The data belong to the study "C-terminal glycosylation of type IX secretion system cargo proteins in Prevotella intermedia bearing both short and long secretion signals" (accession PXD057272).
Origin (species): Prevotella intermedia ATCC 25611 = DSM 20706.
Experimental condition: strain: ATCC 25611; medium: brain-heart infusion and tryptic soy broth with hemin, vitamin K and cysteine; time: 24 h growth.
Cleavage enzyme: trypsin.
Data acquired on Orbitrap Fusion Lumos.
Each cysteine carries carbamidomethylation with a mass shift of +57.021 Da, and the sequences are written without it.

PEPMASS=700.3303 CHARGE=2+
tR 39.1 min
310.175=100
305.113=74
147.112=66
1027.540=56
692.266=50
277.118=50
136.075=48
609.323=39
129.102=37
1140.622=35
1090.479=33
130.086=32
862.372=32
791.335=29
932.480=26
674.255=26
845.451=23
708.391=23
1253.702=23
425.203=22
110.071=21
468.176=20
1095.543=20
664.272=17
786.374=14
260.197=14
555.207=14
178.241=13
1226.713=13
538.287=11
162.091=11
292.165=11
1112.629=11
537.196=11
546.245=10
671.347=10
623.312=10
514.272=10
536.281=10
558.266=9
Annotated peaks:
ion	m/z
y1	147.112
y2	310.175
y3	425.203
y4	538.287
y5	609.323
y6	708.391
y7	845.451
y8	932.480
y9	1095.543
b2	305.113
b3	468.176
b4	555.207
b5	692.266
b6	791.335
b7	862.372
b9	1090.479
y1-18	129.102
y1-17	130.086
y2-18	292.165
b4-18	537.196
b5-18	674.255
a1	162.091
a2	277.118
a5	664.272
imm. H	110.071
imm. Y	136.075
Potential peptides:
#1 [Delta:H(2)C(2)]-YDYSHVAIDYK (prob. 0.90)
Calculated monoisotopic mass: 1398.6456 Da | Explained intensity: 78% | Backbone bonds with an ion: 9 of 10 | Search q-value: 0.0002 | Residues whose order the peaks leave open: Y1-D2